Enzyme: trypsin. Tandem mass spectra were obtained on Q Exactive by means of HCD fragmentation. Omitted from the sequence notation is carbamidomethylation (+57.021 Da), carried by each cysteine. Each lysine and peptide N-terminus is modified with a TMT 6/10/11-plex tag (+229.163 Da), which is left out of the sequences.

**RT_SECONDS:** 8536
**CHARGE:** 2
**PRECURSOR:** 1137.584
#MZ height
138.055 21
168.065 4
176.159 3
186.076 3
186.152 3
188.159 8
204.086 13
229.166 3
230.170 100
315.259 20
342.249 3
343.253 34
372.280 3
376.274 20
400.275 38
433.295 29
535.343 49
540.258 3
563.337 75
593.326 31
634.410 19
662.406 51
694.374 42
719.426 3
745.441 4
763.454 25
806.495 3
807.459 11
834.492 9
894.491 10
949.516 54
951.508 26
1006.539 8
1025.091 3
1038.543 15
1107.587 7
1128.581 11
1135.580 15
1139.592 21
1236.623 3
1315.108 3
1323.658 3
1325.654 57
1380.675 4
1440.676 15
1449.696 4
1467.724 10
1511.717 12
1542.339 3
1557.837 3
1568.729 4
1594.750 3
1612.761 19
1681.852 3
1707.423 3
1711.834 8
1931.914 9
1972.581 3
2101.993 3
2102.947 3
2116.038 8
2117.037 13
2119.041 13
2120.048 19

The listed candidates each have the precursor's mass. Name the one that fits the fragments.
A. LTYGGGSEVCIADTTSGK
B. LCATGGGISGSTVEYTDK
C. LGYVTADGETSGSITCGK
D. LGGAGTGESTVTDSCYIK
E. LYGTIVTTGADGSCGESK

C = LGYVTADGETSGSITCGK. Ion types: b and y; matched: 4 for A, 3 for B, 29 for C, 4 for D and 5 for E.

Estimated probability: 0.99
Ions assigned: [(230.170, "intact tag"), (315.259, "a1"), (343.253, "b1"), (372.280, "a2"), (376.274, "y1"), (400.275, "b2"), (433.295, "y2"), (535.343, "a3"), (563.337, "b3"), (593.326, "y3"), (634.410, "a4"), (662.406, "b4"), (694.374, "y4"), (745.441, "b5-H2O"), (763.454, "b5"), (806.495, "a6"), (807.459, "y5"), (834.492, "b6"), (894.491, "y6"), (949.516, "b7"), (951.508, "y7"), (1006.539, "b8"), (1038.543, "y8"), (1107.587, "a9"), (1128.581, "prec-H2O^2+"), (1135.580, "b9"), (1139.592, "y9"), (1236.623, "b10"), (1323.658, "b11"), (1325.654, "y11"), (1380.675, "b12"), (1440.676, "y12"), (1449.696, "b13-H2O"), (1467.724, "b13"), (1511.717, "y13"), (1594.750, "y14-H2O"), (1612.761, "y14"), (1681.852, "b15"), (1711.834, "y15"), (1931.914, "y17")]